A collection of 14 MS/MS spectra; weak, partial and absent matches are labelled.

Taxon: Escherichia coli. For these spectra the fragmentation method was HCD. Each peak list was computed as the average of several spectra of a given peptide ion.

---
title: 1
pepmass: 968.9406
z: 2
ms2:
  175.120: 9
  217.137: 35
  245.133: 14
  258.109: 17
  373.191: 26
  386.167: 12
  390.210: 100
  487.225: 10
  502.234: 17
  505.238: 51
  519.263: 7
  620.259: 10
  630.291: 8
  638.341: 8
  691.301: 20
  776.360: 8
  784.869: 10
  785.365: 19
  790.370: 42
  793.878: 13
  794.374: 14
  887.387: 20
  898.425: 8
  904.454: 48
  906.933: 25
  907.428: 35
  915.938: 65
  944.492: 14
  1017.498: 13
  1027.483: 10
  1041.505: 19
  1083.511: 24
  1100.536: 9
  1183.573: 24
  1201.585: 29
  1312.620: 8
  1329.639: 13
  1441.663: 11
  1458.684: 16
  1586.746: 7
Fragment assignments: 175.120: y1 | 386.167: int QEQ | 390.210: y4 | 487.225: y5-H2O | 505.238: y5 | 620.259: y6 | 691.301: y7 | 790.370: y8 | 887.387: y9-NH3 | 1017.498: y10 | 1083.511: b9-CH4SO | 1100.536: y11-CH4SO | 1201.585: y12-CH4SO | 1329.639: y13-CH4SO | 1458.684: y14-CH4SO | 1586.746: y15-CH4SO
Likeliest peptide: [Acetyl]-MIQEQTM[Oxidation]LNVADN[Deamidated]SGAR [85%]
Taxon: Escherichia coli
Stretches of unproven order: M1-M7, L8-N9, S14-A16

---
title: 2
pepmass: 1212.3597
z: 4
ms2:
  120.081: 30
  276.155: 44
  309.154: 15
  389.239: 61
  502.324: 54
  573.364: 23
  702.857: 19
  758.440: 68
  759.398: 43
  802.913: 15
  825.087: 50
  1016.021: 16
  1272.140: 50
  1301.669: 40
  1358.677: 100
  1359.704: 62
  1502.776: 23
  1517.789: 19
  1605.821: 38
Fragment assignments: 120.081: imm(F) | 276.155: y2 | 389.239: y3 | 502.324: y4 | 573.364: y5 | 702.857: b12++ | 758.440: y7 | 759.398: b13++ | 802.913: b14++ | 825.087: b22+++ | 1272.140: y25-NH3++ | 1517.789: b13
Likeliest peptide: LQEHFTVHQVANLSPQTVEQN[Deamidated]AAIFAEAEGLLGSN[Deamidated]ENVNAALLEK [50%]; LQEHFTVHQVANLSPQTVEQN[Deamidated]AAIFAEAEGLLGSNEN[Deamidated]VNAALLEK [30%]

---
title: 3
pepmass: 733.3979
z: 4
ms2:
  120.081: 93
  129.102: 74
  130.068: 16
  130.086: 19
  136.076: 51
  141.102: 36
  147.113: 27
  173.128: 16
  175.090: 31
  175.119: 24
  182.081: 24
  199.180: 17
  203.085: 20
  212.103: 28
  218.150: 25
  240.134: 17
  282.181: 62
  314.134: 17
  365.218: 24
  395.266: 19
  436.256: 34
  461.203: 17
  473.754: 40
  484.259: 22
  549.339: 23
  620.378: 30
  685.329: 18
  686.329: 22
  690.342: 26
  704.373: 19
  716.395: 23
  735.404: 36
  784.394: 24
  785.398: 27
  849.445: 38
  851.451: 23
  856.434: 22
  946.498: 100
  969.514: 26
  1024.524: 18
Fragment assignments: 120.081: imm(F) | 129.102: y1-H2O | 130.086: y1-NH3 | 147.113: y1 | 175.090: a2 | 203.085: b2 | 212.103: int PN | 218.150: y2 | 240.134: int APA | 282.181: int PAL | 314.134: int PSE | 365.218: y3 | 395.266: int PALL | 436.256: y4 | 461.203: int PSEF | 473.754: y9++ | 484.259: b5 | 549.339: y5 | 620.378: y6 | 735.404: y7 | 849.445: y8 | 851.451: b9-H2O | 946.498: y9
Likeliest peptide: MAPALLTGNTIVIKPSEFTPNN[Deamidated]AIAFAK [70%]; MAPALLTGNTIVIKPSEFTPN[Deamidated]NAIAFAK [15%]
Taxon: Escherichia coli

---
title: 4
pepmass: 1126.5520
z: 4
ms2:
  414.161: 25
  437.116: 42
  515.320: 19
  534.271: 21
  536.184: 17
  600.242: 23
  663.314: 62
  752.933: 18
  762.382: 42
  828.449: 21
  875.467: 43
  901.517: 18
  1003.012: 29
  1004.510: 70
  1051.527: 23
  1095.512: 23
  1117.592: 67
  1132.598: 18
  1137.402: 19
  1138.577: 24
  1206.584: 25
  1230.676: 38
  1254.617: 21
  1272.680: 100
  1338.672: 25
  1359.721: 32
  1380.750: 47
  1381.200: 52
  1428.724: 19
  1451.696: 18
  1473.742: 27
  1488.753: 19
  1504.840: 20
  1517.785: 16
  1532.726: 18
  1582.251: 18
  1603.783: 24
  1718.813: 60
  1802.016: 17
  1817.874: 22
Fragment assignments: 828.449: y7 | 1003.012: y17++ | 1051.527: y18-H2O++ | 1095.512: b9-NH3 | 1254.617: y31+++ | 1532.726: y25++ | 1582.251: y26++ | 1718.813: y15-NH3
Likeliest peptide: LQMQQLQQNN[Deamidated]IVYFDLDKYDIRSDFAQMLDAHANFLR [30%]; LQMQQLQQN[Deamidated]NIVYFDLDKYDIRSDFAQMLDAHANFLR [30%]

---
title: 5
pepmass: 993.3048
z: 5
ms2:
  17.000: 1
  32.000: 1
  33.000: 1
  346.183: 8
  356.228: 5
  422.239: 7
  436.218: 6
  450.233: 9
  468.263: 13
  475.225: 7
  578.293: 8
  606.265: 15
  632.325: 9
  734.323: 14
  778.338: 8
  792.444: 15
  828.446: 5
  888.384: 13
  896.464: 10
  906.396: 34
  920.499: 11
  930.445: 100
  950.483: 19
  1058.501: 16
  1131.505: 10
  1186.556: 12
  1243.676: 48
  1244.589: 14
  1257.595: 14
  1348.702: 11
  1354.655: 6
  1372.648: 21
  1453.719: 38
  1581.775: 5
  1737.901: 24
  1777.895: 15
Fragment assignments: 346.183: y3 | 422.239: int PVQP | 475.225: y4 | 606.265: y5 | 734.323: y6 | 778.338: b8 | 888.384: b9-H2O | 906.396: b9 | 930.445: y8 | 1058.501: y9 | 1131.505: b11 | 1186.556: y10 | 1244.589: b12 | 1257.595: y11 | 1372.648: b13 | 1453.719: y13 | 1581.775: y14 | 1777.895: y16
Likeliest peptide: MGTTSTAQQPQIQPVQQPQIQATQQPQIQPVQPVAQQPVQMENGR [90%]
Taxon: Escherichia coli
Stretches of unproven order: M1-Q8, P10-Q11, P14-Q29, P30-V31, P33-V34, P38-V39, N43-R45

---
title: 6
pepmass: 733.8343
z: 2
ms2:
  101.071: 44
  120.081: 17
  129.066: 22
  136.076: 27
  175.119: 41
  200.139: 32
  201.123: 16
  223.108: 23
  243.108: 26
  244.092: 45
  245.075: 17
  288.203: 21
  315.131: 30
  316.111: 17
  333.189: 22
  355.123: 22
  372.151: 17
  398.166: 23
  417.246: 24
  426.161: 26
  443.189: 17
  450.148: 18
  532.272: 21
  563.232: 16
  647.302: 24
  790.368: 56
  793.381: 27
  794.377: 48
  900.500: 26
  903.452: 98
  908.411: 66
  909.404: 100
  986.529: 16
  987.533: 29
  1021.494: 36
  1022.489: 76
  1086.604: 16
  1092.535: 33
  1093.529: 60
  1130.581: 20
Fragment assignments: 175.119: y1 | 333.189: y3 | 790.368: y7 | 903.452: y8
Likeliest peptide: MGM[Oxidation]N[Deamidated]IINDDITGR [75%]; M[Oxidation]GMN[Deamidated]IINDDITGR [15%]
Taxon: Escherichia coli

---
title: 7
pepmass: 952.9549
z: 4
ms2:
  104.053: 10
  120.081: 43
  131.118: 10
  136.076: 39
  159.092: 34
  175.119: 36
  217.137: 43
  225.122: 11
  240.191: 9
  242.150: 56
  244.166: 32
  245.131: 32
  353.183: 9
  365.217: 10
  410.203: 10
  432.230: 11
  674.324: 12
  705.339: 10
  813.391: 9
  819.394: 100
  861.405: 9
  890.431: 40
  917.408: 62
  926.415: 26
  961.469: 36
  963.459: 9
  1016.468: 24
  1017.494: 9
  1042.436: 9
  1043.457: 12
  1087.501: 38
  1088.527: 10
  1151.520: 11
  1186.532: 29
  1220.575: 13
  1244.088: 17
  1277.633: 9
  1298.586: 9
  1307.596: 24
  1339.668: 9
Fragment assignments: 104.053: imm(M) | 120.081: imm(F) | 159.092: imm(W) | 175.119: y1 | 217.137: a2 | 245.131: b2 | 674.324: y7 | 917.408: y9 | 1016.468: y10 | 1087.501: y11
Likeliest peptide: MLVSSDKLSNDPMN[Deamidated]VIDWVNMFALAVNEENAAGGR [20%]; MLVSSDKLSNDPMNVIDWVN[Deamidated]MFALAVNEENAAGGR [20%]; MLVSSDKLSN[Deamidated]DPMNVIDWVNMFALAVNEENAAGGR [20%]

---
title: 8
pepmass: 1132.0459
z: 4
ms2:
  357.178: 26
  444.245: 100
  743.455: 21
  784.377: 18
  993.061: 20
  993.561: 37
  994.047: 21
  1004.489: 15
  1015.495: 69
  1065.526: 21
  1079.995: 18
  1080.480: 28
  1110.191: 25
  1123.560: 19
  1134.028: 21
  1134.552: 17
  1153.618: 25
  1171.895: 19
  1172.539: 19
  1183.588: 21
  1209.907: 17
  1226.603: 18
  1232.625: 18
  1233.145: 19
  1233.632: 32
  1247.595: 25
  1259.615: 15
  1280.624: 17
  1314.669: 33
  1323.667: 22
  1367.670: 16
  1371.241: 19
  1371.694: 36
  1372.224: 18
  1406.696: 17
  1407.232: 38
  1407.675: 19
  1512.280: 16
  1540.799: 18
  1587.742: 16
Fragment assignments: 357.178: b3 | 444.245: y4 | 784.377: b7 | 1015.495: y19++ | 1171.895: y32+++ | 1314.669: y13 | 1323.667: y36+++
Likeliest peptide: LNEAEQVLDM[Oxidation]FGDHFGLN[Deamidated]IVHVPAEDRFLSALAGENDPEAK [40%]; LNEAEQVLDM[Oxidation]FGDHFGLNIVHVPAEDRFLSALAGEN[Deamidated]DPEAK [20%]

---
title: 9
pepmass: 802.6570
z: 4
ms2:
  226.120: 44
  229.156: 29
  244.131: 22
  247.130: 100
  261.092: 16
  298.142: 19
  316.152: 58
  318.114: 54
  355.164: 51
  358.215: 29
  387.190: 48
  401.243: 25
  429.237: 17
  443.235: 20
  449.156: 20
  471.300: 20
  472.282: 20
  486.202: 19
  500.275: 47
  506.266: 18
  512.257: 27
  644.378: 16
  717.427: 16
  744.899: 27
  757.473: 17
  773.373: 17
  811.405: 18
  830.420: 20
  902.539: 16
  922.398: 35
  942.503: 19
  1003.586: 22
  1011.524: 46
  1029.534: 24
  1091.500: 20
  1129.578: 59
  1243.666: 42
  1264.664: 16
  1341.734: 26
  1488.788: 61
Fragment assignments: 226.120: int PQ | 247.130: y2 | 261.092: int EM | 298.142: b3-H2O | 316.152: b3 | 355.164: int PQE | 358.215: int PLF | 387.190: int SDIA | 401.243: a4 | 429.237: b4 | 443.235: int PTML | 471.300: int PLFI | 472.282: a5 | 486.202: int PQEM | 500.275: b5 | 717.427: y6 | 744.899: y13++ | 811.405: b8-H2O | 902.539: y8 | 942.503: b9 | 1003.586: y9 | 1011.524: b10-H2O | 1029.534: b10 | 1488.788: y13
Likeliest peptide: LSDIAPTMLSLMGM[Oxidation]EIPQEMTGKPLFIVE [45%]; LSDIAPTMLSLM[Oxidation]GMEIPQEMTGKPLFIVE [45%]
Taxon: Escherichia coli

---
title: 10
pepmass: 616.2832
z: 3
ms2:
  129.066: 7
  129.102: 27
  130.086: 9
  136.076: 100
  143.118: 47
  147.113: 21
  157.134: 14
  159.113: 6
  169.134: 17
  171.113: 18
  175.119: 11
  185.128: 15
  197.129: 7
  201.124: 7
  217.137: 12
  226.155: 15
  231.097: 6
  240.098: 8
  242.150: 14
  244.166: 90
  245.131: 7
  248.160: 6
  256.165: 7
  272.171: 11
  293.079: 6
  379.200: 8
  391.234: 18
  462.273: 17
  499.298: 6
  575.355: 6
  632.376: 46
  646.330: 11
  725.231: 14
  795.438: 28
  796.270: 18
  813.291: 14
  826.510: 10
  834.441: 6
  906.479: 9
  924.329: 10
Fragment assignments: 136.076: imm(Y) | 175.119: y1 | 217.137: a2 | 245.131: b2 | 272.171: y2 | 499.298: y4 | 646.330: y5
Likeliest peptide: LMTEFN[Deamidated]YN[Deamidated]SVM[Oxidation]QVPR [90%]
Taxon: Escherichia coli
Stretches of unproven order: L1-M2, T3-V10, Q12-V13

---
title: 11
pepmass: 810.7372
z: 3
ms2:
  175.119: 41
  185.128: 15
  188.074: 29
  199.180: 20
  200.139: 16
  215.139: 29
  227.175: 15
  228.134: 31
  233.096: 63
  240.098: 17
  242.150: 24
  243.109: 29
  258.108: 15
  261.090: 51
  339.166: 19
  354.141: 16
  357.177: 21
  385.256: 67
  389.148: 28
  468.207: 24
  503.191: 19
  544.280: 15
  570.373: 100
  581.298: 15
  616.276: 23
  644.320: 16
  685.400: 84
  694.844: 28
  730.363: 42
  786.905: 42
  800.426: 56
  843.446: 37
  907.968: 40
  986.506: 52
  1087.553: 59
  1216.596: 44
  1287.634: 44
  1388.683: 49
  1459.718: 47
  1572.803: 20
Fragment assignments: 175.119: y1 | 185.128: int LA | 199.180: int LL-CO | 200.139: int NL-CO | 227.175: int LL | 228.134: int NL | 233.096: a2 | 240.098: int EQ-H2O | 243.109: int QN | 258.108: int EQ | 261.090: b2 | 339.166: int NLE-H2O | 357.177: int NLE | 385.256: y3 | 389.148: b3 | 503.191: b4 | 544.280: y9++ | 570.373: y5 | 616.276: b5 | 644.320: y11++ | 685.400: y6 | 694.844: y12++ | 730.363: y13++ | 786.905: y14++ | 800.426: y7 | 843.446: y15++ | 907.968: y16++ | 986.506: y8 | 1087.553: y9 | 1216.596: y10 | 1287.634: y11 | 1388.683: y12 | 1459.718: y13 | 1572.803: y14
Likeliest peptide: MEQNLELLATAETWDN[Deamidated]GKPIR [99%]
Taxon: Escherichia coli
Stretches of unproven order: M1-E2, G17-K18, P19-I20

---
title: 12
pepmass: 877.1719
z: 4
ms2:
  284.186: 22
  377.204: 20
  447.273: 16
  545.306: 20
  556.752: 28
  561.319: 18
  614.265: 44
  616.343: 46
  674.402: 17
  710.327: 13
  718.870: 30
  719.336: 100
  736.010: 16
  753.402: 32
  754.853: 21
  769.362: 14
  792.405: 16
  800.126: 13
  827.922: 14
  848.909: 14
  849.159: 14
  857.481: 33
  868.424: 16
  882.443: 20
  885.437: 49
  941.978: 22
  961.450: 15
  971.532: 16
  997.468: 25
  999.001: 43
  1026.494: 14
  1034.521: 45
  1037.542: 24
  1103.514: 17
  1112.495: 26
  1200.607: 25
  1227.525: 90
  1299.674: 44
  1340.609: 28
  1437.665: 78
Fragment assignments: 377.204: y6++ | 447.273: b4 | 545.306: y4 | 556.752: y9++ | 561.319: b5 | 614.265: y10++ | 616.343: y5 | 674.402: b6 | 710.327: y12-H2O++ | 718.870: b12++ | 719.336: y12++ | 753.402: y6 | 754.853: y13++ | 769.362: y20+++ | 792.405: b13++ | 827.922: b14++ | 848.909: y29++++ | 849.159: y29++++ 13C | 882.443: y7 | 885.437: b15++ | 941.978: b16++ | 997.468: y8 | 1026.494: b18-NH3++ | 1037.542: b9 | 1112.495: y9 | 1200.607: b10 | 1227.525: y10 | 1299.674: b11 | 1340.609: y11 | 1437.665: y12
Likeliest peptide: LPVHNIYAEYVHFADLN[Deamidated]APLN[Deamidated]DDEHAQLER [99%]
Taxon: Escherichia coli
Stretches of unproven order: P2-H4, Y7-E9, Q27-R30

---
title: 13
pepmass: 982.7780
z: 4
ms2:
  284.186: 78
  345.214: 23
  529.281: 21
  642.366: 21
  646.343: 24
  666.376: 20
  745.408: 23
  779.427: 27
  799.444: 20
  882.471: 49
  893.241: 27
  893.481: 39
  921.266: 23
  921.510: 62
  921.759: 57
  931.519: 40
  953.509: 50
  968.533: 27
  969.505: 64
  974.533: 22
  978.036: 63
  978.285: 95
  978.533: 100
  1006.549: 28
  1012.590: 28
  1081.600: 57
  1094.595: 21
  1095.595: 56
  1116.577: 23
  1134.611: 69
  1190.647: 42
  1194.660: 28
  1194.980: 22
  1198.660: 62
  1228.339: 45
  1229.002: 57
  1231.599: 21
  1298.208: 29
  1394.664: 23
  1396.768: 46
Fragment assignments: 345.214: y3 | 646.343: y6 | 666.376: y12++ | 745.408: y7 | 799.444: y21+++ | 882.471: y8 | 893.481: y31++++ | 921.759: y32++++ | 931.519: y24+++ | 953.509: y9 | 978.285: p-H2O++++ | 978.533: p-NH3++++ | 1012.590: y18-H2O++ | 1081.600: y10 | 1198.660: y21++ | 1229.002: b32+++ | 1396.768: y24++
Likeliest peptide: MIIGN[Deamidated]IHN[Deamidated]LQPWLPQELRQAIEHIKAHVTAETPK [80%]; MIIGNIHN[Deamidated]LQ[Deamidated]PWLPQELRQAIEHIKAHVTAETPK [5%]
Taxon: Escherichia coli

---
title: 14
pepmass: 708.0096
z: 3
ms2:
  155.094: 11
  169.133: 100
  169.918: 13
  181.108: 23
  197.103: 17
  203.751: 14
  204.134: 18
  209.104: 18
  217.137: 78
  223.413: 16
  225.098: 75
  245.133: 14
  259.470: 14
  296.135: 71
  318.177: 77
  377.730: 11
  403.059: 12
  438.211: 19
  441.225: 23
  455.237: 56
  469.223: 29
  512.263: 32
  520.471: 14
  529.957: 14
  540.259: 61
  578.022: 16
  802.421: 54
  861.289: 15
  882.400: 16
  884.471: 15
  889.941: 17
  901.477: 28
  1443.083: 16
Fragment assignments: 181.108: int HA-CO | 197.103: int SH-CO | 204.134: y2 | 209.104: int HA | 217.137: a2 | 225.098: int SH | 245.133: b2 | 296.135: int SHA | 318.177: y3 | 438.211: y4-NH3 | 441.225: a4 | 455.237: y4 | 469.223: b4 | 512.263: a5 | 540.259: b5 | 802.421: y7 | 884.471: y8-NH3
Likeliest peptide: LMSHAPMGMAGHVTFVHNGK [90%]
Taxon: Escherichia coli
Stretches of unproven order: L1-M2, S3-H4, P6-V13, T14-V16, G19-K20